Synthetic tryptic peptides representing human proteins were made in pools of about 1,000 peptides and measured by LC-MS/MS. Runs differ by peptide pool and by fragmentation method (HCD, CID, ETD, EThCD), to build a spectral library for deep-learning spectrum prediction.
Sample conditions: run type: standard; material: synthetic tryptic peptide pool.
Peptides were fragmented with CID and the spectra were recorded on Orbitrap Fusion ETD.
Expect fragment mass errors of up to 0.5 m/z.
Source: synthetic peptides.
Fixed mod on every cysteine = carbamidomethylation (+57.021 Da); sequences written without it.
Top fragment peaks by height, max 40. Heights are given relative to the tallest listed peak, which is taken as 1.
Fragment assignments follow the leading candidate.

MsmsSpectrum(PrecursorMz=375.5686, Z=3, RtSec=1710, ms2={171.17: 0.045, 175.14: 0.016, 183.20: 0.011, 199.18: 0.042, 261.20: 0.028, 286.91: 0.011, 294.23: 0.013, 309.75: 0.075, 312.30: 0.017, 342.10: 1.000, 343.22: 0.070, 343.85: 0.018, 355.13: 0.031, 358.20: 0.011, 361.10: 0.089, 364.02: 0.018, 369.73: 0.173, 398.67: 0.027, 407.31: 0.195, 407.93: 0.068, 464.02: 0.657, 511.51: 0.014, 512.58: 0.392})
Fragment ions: 342.10 y8^3+ | 464.02 y7^2+ | 512.58 y8^2+ | 407.31 y6^2+ | 369.73 precursor-H2O^3+ | 309.75 y7^3+ | 171.17 a2 | 199.18 b2
Ranking:
- TPIQLQLRR (confident)
Modifications: none
Elemental formula: C49H89N17O13
Monoisotopic mass: 1123.6826 Da
Precursor error: +1.2 ppm
Cleavages seen: 3 of 8
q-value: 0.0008
Observed mass: 1123.684 Da
Order not fixed by the main ion series: Q4-R9